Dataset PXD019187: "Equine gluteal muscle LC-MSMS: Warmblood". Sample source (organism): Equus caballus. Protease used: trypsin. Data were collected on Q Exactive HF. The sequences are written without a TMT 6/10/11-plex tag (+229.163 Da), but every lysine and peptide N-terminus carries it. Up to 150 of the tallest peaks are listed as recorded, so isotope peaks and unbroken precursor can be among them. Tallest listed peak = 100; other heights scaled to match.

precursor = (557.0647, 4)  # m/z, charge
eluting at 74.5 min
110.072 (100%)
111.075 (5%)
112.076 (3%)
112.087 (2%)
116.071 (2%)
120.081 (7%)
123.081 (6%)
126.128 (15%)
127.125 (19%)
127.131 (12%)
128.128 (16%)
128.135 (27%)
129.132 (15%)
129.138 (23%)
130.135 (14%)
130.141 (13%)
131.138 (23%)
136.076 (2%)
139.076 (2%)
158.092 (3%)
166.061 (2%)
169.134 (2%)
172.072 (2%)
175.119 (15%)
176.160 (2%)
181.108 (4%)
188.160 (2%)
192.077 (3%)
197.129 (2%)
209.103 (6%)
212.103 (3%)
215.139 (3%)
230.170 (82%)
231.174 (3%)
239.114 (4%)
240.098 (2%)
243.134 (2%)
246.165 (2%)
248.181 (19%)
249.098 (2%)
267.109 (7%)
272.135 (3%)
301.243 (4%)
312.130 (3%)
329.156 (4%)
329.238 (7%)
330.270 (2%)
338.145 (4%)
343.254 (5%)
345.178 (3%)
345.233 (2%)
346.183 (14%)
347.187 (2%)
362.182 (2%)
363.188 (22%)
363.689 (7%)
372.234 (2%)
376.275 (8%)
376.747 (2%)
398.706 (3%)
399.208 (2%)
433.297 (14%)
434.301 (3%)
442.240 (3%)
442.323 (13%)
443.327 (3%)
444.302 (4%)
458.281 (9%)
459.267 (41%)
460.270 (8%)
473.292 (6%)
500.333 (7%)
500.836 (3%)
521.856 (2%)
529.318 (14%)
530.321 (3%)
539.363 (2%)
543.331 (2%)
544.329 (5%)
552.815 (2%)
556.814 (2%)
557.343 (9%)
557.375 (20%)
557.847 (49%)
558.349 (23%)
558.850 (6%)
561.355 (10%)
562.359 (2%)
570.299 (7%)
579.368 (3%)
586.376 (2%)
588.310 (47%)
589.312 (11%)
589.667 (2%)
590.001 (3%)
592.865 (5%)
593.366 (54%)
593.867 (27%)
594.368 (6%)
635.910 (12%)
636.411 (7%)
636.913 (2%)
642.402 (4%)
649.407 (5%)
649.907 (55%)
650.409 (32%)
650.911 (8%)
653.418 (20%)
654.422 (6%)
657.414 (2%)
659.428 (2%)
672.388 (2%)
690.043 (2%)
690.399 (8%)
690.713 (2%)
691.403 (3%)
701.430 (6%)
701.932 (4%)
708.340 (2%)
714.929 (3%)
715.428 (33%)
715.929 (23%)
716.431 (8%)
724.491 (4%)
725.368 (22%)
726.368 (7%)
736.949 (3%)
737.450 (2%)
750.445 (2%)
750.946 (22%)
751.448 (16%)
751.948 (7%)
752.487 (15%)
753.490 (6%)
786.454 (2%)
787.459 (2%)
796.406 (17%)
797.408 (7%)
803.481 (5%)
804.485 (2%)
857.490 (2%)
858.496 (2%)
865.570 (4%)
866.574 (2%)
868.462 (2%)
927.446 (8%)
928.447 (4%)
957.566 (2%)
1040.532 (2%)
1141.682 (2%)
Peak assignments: [(175.119, "y1"), (346.183, "y3"), (459.267, "y4"), (588.310, "y5"), (725.368, "y6"), (363.188, "y6^2+"), (796.406, "y7"), (398.706, "y7^2+"), (927.446, "y8"), (1040.532, "y9"), (590.001, "y14^3+"), (329.238, "b1"), (458.281, "b2"), (529.318, "b3"), (642.402, "b4"), (500.333, "b5^2+"), (593.366, "b7^2+"), (649.907, "b8^2+"), (715.428, "b9^2+"), (750.946, "b10^2+"), (589.667, "b12^3+"), (158.092, "y1-NH3"), (272.135, "y2-NH3"), (329.156, "y3-NH3"), (442.240, "y4-NH3"), (570.299, "y5-H2O"), (708.340, "y6-NH3"), (301.243, "a1"), (552.815, "precursor-NH3^4+"), (172.072, "internal GN"), (181.108, "internal AH-CO"), (209.103, "internal AH"), (215.139, "internal EL-CO"), (239.114, "internal HE-CO"), (243.134, "internal EL"), (249.098, "internal HE-H2O"), (267.109, "internal HE"), (338.145, "internal AHE"), (473.292, "internal KD"), (544.329, "internal KDA"), (586.376, "internal IKD"), (657.414, "internal AIKD"), (110.072, "Imm-H"), (112.087, "Imm-R-NH3"), (230.170, "cleaved tag"), (126.128, "reporter ion"), (127.125, "reporter ion"), (127.131, "reporter ion"), (128.128, "reporter ion"), (128.135, "reporter ion"), (129.132, "reporter ion"), (129.138, "reporter ion"), (130.135, "reporter ion"), (130.141, "reporter ion"), (131.138, "reporter ion"), (111.075, "Imm-H isotope"), (231.174, "cleaved tag isotope"), (347.187, "y3 isotope"), (363.689, "y6^2+ isotope"), (399.208, "y7^2+ isotope"), (460.270, "y4 isotope"), (500.836, "b5^2+ isotope"), (530.321, "b3 isotope"), (589.312, "y5 isotope"), (593.867, "b7^2+ isotope"), (594.368, "b7^2+ 2nd isotope"), (650.409, "b8^2+ isotope"), (650.911, "b8^2+ 2nd isotope"), (715.929, "b9^2+ isotope"), (716.431, "b9^2+ 2nd isotope"), (726.368, "y6 isotope"), (751.448, "b10^2+ isotope"), (751.948, "b10^2+ 2nd isotope"), (797.408, "y7 isotope"), (928.447, "y8 isotope")]
Match: VEAIKDALMAHELGNR [firm]
Mods: only the fixed ones | Formula: C91[13C]8H167N25[15N]2O28S | Calculated mass: 2224.2404 Da | Precursor error: -4.8 ppm | Bonds covered: 13 of 15 | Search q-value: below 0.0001 | From protein: Delta-aminolevulinic acid dehydratase (ALAD, A0A9L0RDT1) | Organism: Equus caballus | Stretches of unproven order: D6-A7, G14-N15
Apparently also in the isolation window: IVPNVLLEQGK (3+, m/z 556.68): y1 376.275, y2 433.297, b2 442.323, y3 561.355, b4 653.418, y4 690.399, b5 752.487, y5 803.481, b6 865.570